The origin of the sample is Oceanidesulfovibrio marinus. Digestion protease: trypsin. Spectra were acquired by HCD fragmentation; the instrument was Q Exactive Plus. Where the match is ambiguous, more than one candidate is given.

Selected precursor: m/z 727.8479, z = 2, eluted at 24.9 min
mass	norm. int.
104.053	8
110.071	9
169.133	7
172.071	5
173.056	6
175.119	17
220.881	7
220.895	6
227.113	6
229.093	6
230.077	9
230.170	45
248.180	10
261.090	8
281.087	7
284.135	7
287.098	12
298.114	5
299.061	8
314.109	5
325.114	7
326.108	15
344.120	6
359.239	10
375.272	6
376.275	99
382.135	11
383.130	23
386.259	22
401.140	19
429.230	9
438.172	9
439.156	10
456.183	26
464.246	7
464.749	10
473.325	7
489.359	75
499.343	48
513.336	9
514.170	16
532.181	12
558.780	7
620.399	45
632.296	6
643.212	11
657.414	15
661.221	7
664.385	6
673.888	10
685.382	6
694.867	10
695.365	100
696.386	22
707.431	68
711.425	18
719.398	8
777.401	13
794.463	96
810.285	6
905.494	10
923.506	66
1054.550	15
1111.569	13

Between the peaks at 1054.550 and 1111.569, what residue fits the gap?
Gap 57.019: glycine (G), residue mass 57.021.

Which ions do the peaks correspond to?
imm M (104.053), int. GGG (172.071), b2 (173.056), int. GGGG (229.093), b3 (230.077), cleaved tag (230.170), int. ME (261.090), b4 (287.098), b5-H2O (326.108), b5 (344.120), y1 (376.275), b6-H2O (383.130), b6 (401.140), y2 (489.359), b7-H2O (514.170), b7 (532.181), y3 (620.399), b8-H2O (643.212), b8 (661.221), y4 (707.431), y5 (794.463), y6-H2O (905.494), y6 (923.506), y7 (1054.550), y8 (1111.569)

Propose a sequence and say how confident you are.
DGGGGGMESSMLK[TMT6plex]
Match probability: 99%

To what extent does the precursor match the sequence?
The computed m/z is 727.8445; the error is therefore +4.7 ppm.

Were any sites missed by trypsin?
Zero.

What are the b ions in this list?
b2, b3, b4, b5, b6, b7 and b8.